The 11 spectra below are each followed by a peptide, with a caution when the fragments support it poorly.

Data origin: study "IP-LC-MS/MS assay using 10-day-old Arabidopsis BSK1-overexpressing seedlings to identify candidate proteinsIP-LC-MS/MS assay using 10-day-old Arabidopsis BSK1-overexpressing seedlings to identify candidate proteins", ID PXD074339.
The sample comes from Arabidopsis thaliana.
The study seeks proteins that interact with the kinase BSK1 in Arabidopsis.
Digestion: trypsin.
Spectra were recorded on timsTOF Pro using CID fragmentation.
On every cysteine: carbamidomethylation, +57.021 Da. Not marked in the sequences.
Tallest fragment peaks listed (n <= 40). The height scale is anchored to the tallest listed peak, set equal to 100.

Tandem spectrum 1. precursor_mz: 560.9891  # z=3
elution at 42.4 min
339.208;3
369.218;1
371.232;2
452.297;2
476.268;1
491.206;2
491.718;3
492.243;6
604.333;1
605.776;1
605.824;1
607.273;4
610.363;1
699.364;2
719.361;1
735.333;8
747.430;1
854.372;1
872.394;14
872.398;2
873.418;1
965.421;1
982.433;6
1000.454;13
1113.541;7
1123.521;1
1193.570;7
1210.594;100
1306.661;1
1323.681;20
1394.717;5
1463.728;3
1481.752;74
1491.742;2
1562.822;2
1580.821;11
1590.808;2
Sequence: no confident match

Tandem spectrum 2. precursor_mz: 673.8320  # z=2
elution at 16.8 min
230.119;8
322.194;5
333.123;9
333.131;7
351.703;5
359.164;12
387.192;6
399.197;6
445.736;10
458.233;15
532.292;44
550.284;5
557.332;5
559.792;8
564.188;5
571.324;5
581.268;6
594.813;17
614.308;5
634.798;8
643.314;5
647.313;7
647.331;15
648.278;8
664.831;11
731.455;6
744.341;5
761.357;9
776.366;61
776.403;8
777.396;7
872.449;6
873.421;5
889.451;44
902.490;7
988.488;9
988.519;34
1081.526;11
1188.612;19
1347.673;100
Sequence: SAAEVIEDGDRGK, probability 90%
Identified fragments:
y5	532.292
y7	776.366
y8	889.451
y9	988.519
y11	1188.612
b3	230.119
b4	359.164
b5	458.233
y10-H2O^2	550.284
prec-H2O^2	664.831

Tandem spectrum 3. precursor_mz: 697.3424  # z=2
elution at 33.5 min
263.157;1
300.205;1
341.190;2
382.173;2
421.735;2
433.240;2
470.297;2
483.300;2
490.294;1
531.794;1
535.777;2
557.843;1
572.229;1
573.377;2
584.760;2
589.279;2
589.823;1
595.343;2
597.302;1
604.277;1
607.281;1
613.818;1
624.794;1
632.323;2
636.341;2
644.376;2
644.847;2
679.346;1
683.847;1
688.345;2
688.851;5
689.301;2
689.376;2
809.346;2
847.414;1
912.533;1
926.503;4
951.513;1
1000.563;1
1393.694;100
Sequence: no reliable match

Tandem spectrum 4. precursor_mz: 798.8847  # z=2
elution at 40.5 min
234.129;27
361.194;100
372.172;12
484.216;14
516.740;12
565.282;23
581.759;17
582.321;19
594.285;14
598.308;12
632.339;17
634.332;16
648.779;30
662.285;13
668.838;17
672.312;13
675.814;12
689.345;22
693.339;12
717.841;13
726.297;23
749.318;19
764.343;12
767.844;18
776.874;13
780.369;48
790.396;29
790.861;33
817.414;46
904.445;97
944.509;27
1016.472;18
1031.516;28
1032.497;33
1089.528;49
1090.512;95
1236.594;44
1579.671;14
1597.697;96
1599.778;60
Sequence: FVNPWIM(+15.99)WSSWK, probability 25%; or another sequence or form, probability 75%
Identified fragments:
y5	693.339
y9	1236.594
y10^2	675.814
b3	361.194
b7	904.445
b8	1090.512

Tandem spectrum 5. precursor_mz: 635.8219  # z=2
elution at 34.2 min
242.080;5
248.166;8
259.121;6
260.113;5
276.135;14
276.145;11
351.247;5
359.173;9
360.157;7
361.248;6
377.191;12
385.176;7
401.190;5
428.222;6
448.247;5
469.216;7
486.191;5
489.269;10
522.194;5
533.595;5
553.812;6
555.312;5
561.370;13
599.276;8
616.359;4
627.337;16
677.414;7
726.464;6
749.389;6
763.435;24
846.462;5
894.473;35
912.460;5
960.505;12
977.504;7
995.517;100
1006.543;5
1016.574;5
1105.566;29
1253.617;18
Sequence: FQTMSDSIITK, probability 95%
Identified fragments:
y2	248.166
y3	361.248
y5	561.370
y7	763.435
y8	894.473
y9	995.517
b2	276.135
b3	377.191
y9-H2O	977.504
y10-H2O	1105.566
b3-H2O	359.173
b3-NH3	360.157

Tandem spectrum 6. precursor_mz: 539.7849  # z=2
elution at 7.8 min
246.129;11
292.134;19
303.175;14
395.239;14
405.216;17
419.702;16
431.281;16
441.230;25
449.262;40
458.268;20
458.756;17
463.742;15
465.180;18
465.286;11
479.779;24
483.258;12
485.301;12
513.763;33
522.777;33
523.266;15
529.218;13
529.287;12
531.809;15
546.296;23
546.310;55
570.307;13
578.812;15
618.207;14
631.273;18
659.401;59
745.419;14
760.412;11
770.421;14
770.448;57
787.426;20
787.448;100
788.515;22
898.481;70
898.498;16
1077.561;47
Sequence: YQQLDKQR, probability 80%; or another sequence or form, probability 20%
Identified fragments:
y2	303.175
y3	431.281
y4	546.296
y5	659.401
y6	787.448
b2	292.134
y4-NH3	529.287
y6-NH3	770.421
y7-NH3	898.481
b5-NH3	631.273

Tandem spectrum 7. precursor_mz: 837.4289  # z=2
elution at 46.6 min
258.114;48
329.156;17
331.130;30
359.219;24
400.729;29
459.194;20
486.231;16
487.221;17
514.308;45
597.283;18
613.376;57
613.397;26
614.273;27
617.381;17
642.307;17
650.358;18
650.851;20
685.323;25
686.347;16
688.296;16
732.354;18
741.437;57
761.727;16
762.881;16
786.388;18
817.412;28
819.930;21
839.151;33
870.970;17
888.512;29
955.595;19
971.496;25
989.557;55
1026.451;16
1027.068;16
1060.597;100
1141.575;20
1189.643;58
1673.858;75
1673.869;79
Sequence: unidentified

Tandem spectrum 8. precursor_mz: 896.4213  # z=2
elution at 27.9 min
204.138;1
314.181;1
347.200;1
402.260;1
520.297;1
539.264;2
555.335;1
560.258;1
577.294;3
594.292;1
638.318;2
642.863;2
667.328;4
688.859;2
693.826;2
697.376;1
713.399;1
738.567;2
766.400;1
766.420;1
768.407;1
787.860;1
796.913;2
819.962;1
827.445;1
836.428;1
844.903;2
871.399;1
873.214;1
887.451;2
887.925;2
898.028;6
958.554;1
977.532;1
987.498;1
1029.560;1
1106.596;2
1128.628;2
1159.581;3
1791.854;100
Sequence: unassigned

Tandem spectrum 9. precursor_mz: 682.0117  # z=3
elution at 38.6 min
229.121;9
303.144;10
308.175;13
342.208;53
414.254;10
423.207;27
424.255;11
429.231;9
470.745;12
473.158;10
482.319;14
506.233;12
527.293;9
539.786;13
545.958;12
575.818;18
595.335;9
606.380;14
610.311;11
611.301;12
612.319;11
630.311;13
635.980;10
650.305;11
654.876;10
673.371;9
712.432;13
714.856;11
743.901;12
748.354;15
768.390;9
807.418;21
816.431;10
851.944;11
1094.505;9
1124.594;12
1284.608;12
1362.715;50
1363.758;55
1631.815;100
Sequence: unidentified

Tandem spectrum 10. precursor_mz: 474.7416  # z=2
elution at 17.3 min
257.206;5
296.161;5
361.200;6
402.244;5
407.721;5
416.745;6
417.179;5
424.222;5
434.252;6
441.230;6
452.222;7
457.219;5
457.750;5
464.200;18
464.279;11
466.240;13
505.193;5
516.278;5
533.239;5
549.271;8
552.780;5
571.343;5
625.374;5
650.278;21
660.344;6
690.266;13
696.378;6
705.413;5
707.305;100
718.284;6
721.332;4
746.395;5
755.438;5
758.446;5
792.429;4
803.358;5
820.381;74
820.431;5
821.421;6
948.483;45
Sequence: KLGWCER, probability 80%; or another sequence or form, probability 20%
Identified fragments:
y3	464.200
y4	650.278
y5	707.305
y6	820.381
y5-NH3	690.266
y6-NH3	803.358

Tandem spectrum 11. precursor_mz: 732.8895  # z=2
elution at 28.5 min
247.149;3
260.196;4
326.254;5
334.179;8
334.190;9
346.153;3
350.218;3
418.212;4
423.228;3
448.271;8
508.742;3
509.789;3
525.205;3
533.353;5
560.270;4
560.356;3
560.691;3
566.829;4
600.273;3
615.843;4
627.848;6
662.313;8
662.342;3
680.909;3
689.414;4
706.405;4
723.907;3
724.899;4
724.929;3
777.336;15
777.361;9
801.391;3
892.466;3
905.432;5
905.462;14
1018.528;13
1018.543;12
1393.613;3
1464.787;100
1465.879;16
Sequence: AYVILKDTEADAR, probability 95%
Identified fragments:
y6	662.313
y7	777.336
y8	905.432
y9	1018.528
y11^2	615.843
b3	334.179
b5	560.356
prec	1464.787